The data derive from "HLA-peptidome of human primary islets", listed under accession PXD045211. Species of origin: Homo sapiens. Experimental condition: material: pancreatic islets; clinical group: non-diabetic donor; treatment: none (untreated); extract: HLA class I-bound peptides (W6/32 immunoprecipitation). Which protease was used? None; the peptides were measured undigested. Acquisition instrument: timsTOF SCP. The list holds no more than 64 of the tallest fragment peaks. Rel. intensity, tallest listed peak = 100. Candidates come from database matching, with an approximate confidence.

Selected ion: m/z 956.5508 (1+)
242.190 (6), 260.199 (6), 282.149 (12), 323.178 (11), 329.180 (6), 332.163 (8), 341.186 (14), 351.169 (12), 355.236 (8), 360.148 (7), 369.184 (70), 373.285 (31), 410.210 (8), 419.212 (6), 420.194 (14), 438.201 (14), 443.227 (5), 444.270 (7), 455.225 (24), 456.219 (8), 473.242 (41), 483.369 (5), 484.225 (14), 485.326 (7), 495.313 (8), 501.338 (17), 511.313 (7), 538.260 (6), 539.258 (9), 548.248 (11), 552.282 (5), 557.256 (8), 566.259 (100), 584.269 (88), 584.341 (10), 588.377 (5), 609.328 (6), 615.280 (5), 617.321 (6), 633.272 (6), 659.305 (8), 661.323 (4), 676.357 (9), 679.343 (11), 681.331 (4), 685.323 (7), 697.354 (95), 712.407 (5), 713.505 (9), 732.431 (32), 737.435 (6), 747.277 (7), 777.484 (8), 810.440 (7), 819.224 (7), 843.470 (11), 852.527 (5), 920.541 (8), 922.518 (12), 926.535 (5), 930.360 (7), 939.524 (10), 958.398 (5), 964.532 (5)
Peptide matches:
#1 [Gln->pyro-Glu]-QIGSSQLLK, 99%
Mods: cyclisation to pyroglutamate on the N-terminus | Calculated mass: 955.5338 Da | Precursor mass error: +10.1 ppm | From protein: KAT8 regulatory NSL complex subunit 3 (KANSL3, Q9P2N6) | Position in protein: 556-564 | Neutral mass: 955.544 Da | Residues the ladder does not order: Q1-I2
Peak labels: {"y2 +LK": 260.199, "y3 +L": 373.285, "y4 +Q": 501.338, "y5 +S": 588.377, "y7 +GS": 732.431, "b3 +[Gln->pyro-Glu]-QIG": 282.149, "b4 +S": 369.184, "b5 +S": 456.219, "b6 +Q": 584.269, "b7 +L": 697.354, "b8 +L": 810.440, "y2-H2O": 242.190, "b4-H2O": 351.169, "b5-H2O": 438.201, "b6-H2O": 566.259, "b7-H2O": 679.343, "a4": 341.186, "precursor-NH3": 939.524, "SQL internal": 329.180, "QLL internal": 355.236}